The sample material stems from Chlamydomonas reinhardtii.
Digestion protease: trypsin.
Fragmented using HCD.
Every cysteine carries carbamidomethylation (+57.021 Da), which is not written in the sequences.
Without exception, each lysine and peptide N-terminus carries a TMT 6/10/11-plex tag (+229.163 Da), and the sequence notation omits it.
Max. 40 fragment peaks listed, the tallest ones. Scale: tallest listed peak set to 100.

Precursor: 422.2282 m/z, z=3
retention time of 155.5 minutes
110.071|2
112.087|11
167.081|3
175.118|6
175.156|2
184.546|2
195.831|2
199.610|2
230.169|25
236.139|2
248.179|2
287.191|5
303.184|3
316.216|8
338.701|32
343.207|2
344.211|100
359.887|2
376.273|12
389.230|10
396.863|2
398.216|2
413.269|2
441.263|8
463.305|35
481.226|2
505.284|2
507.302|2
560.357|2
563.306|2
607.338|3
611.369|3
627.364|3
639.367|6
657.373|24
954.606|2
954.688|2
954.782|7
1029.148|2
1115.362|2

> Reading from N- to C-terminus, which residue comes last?
K (lysine).

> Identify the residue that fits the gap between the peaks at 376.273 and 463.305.
The match is serine (S): gap 87.032, residue mass 87.032.

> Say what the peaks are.
* 344.211 = b2
* 463.305 = y2
* 230.169 = intact tag
* 376.273 = y1
* 441.263 = b3
* 316.216 = a2
* 287.191 = b1
* 607.338 = b5-H3PO4
* 560.357 = y3
* 413.269 = a3
* 481.226 = y7-NH3++

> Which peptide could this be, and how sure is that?
GGPPS(+79.97)PSK - 99%